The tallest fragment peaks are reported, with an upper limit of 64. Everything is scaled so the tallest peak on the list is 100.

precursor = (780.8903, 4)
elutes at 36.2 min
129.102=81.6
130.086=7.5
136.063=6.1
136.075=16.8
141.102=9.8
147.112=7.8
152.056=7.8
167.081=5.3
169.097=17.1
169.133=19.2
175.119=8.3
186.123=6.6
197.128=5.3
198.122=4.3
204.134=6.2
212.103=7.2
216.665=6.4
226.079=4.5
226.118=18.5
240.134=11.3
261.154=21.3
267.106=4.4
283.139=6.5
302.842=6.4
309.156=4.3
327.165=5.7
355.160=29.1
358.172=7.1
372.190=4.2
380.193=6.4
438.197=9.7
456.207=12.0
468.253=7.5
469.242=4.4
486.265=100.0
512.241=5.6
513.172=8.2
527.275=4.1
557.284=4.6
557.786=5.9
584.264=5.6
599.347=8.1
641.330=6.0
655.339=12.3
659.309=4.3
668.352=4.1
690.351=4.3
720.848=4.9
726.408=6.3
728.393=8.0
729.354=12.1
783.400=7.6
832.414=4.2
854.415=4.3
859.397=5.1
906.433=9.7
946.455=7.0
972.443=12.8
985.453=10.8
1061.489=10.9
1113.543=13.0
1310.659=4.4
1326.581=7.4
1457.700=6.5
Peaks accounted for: 147.112 is y(1) +K, 204.134 is y(2) +G, 261.154 is y(3) +G, 486.265 is y(5) +PQ, 599.347 is y(6) +I, 728.393 is y(7) +E, 946.455 is y(9) +SM, 1061.489 is y(10) +D, 1457.700 is y(14), 729.354 is y(14)^2+, 906.433 is y(18)^2+, 327.165 is b(3) +[Gln->pyro-Glu]-QSK, 456.207 is b(4) +E, 584.264 is b(5) +Q, 783.400 is b(7) +AK, 985.453 is b(9) +SD, 1113.543 is b(10) +K, 557.284 is b(10)^2+, 655.339 is b(12)^2+ +PV, 832.414 is b(16)^2+, 129.102 is y(1)-H2O, 130.086 is y(1)-NH3, 186.123 is y(2)-H2O, 372.190 is y(4)-NH3, 469.242 is y(5)-NH3, 720.848 is y(14)-NH3^2+, 309.156 is b(3)-H2O, 438.197 is b(4)-H2O, 141.102 is internal PA-CO, 169.097 is internal PA, 169.133 is internal PV-CO, 197.128 is internal PV, 198.122 is internal PQ-CO, 212.103 is internal PN, 226.118 is internal PQ, 240.134 is internal PAA, 283.139 is internal PQG, 355.160 is internal PAAD, 512.241 is internal PNGKD, 557.786 is b(10)^2+ 13C
Interpretation: [Gln->pyro-Glu]-QSKEQAKSDKPVPAADPNGKDSMEIPQGGK (0.99)
PTMs: cyclisation to pyroglutamate on the N-terminus
Elemental formula: C131H214N38O48S
Monoisotopic mass: 3119.5193 Da
Mass error: +4.1 ppm
Matched intensity: 77%
From protein: Probable RNA-binding protein sce3 (ALT_3464, A0AAN4T9I1)
Measured neutral mass: 3119.532 Da
Residues whose order the peaks leave open: Q1-K3, A6-K7, S8-D9, P11-V12, P13-D16, P17-K20, S22-M23, P26-Q27

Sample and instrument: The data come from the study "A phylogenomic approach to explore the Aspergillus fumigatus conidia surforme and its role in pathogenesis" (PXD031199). Experimental condition: material: conidial surface peptides (trypsin shaving); medium: potato dextrose agar. The digest was prepared with trypsin. Instrument | Q Exactive HF.